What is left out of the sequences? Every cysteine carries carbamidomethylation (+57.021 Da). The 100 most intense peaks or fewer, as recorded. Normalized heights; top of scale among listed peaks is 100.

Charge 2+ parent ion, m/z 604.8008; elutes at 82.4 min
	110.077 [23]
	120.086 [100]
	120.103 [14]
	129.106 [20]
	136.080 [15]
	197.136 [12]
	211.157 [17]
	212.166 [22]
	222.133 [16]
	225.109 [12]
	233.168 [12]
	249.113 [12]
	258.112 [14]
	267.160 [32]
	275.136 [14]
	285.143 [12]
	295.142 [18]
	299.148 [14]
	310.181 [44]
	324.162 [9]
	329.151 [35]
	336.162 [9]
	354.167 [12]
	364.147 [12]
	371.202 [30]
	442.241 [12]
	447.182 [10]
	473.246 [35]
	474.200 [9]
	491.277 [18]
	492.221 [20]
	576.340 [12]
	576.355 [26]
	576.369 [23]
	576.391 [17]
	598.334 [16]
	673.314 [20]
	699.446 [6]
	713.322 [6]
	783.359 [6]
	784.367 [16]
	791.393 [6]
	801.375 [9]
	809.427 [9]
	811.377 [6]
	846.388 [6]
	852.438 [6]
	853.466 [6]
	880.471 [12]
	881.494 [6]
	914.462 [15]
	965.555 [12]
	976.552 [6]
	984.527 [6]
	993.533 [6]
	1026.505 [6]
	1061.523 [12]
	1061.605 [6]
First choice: FFLQEAYYK
Confidence: 0.99
PTMs: none
Formula: C61H81N11O15
Precursor mass error: -3.6 ppm
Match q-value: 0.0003
Measured neutral mass: 1207.587 Da
Order not shown by the fragments: E5-A6, Y8-K9
Fragment annotation: [(310.181, "y2"), (473.246, "y3"), (673.314, "y5"), (801.375, "y6"), (914.462, "y7"), (1061.523, "y8"), (295.142, "b2"), (783.359, "y6-H2O"), (784.367, "y6-NH3")]

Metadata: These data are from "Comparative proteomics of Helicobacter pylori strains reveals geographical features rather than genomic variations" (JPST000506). Experimental condition: organism: Helicobacter pylori. Proteins were cut into peptides with trypsin.